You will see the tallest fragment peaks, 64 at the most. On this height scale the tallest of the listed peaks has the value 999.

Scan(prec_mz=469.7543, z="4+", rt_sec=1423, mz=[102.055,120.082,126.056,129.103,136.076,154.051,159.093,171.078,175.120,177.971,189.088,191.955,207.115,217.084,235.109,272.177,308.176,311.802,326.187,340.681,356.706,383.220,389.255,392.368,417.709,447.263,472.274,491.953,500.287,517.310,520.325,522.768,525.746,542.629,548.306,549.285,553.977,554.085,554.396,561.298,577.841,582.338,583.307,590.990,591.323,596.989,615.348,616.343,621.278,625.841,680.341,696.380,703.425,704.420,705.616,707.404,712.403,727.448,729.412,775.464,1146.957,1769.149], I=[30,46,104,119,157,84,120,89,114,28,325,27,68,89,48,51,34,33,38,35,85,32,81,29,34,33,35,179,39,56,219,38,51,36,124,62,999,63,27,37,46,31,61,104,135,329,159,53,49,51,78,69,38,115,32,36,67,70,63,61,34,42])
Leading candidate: SEWYRDGRVPLQTLR
Confidence: 99%
Mods: none | Formula: C83H130N26O24 | Calculated monoisotopic mass: 1874.9751 Da | Error: +6.9 ppm | Matched intensity: 54% | Bonds covered: 10 of 14 | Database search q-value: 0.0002 | Protein: Small ribosomal subunit protein uS3 (rpsC, A0A4P6HMI5) | Observed mass: 1874.988 Da
Peak assignments:
y1 175.120
y3 389.255
y4 517.310
y6 727.448
y9²⁺ 520.325
y10²⁺ 577.841
y12³⁺ 491.953
y13³⁺ 553.977
y14³⁺ 596.989
b2 217.084
b8²⁺ 525.746
b11²⁺ 680.341
y4-NH3 500.287
a2 189.088
internal-WYRD 621.278
immonium E 102.055
immonium Y 136.076
immonium W 159.093

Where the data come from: Conditions of this sample: material: cells; genotype: wild type; treatment: electron donor: ethanol; dose: 20 mM; medium: sulfate basal medium with cobalt and vitamin B12; time: mid-exponential phase. Proteolytic enzyme: trypsin. Peptides were fragmented with HCD and the spectra were recorded on Orbitrap Exploris 480.